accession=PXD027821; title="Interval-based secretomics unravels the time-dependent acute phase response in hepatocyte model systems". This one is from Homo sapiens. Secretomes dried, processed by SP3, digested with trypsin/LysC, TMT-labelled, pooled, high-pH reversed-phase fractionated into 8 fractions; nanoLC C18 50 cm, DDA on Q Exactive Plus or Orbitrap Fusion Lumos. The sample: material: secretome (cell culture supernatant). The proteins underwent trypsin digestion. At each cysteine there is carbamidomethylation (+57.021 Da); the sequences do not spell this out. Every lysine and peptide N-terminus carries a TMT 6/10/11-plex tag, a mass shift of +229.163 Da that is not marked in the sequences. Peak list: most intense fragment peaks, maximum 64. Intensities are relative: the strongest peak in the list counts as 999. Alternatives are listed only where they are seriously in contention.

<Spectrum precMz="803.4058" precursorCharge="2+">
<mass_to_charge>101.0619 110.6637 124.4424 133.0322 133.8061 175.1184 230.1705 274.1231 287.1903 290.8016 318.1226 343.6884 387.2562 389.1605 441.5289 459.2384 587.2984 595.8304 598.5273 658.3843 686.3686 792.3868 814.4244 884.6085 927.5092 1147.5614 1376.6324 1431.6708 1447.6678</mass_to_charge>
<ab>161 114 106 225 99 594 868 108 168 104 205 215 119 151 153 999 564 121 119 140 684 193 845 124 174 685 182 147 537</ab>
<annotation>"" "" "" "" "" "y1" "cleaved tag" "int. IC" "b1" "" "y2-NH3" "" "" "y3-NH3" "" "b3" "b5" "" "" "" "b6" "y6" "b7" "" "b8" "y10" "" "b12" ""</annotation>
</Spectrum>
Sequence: GGDAGVQICLACR (very high)
Formula: C62[13C]4H113N20[15N]O21S2
Mass error: +0.3 ppm
Explained intensity: 72%
Source protein: Dickkopf-related protein 1 (DKK1, O94907)
Position in protein: 103-115
Organism: Homo sapiens
Order not shown by the fragments: G2-D3, A4-G5, C9-C12